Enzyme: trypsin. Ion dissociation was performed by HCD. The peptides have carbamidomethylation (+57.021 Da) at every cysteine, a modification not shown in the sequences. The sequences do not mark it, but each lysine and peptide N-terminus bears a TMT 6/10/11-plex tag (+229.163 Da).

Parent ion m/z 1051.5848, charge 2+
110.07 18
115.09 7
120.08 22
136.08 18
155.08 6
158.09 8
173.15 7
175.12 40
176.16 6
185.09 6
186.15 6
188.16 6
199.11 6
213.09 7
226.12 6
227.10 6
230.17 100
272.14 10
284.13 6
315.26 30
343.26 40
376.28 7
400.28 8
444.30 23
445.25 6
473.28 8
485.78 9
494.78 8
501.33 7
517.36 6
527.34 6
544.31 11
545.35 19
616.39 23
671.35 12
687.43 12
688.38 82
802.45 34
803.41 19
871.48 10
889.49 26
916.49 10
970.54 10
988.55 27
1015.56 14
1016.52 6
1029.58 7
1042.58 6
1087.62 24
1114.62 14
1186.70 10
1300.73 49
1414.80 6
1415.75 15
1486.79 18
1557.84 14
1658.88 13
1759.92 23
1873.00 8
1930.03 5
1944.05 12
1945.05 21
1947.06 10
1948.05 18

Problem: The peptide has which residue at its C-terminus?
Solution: Arginine, R.

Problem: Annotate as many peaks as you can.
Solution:
158.09  y1-NH3
175.12  y1
230.17  whole tag
272.14  y2-NH3
315.26  a1
343.26  b1
444.30  b2
473.28  y4
517.36  a3
527.34  b3-H2O
545.35  b3
616.39  b4
671.35  y6-NH3
687.43  b5
688.38  y6
802.45  b6
803.41  y7
871.48  b7-H2O
889.49  b7
916.49  y8
970.54  b8-H2O
988.55  b8
1015.56  y9
1042.58  parent-H2O++
1087.62  b9
1114.62  y10
1186.70  b10
1300.73  y12
1414.80  b12
1415.75  y13
1486.79  y14
1557.84  y15
1658.88  y16
1759.92  y17

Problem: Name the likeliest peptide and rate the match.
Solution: LTTAADSVVVLDNTALNR, 0.99

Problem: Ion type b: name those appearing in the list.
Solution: b1, b2, b3, b4, b5, b6, b7, b8, b9, b10 and b12.

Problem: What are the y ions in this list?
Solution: y1, y4, y6, y7, y8, y9, y10, y12, y13, y14, y15, y16 and y17.

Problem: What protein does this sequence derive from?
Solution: Tubulin gamma-1 chain (gammaTub23C, P23257), residues 195 to 212.

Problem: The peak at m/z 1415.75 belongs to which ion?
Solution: m/z 1415.75 is due to y13, that is, the last 13 residues (DSVVVLDNTALNR), charge 1+.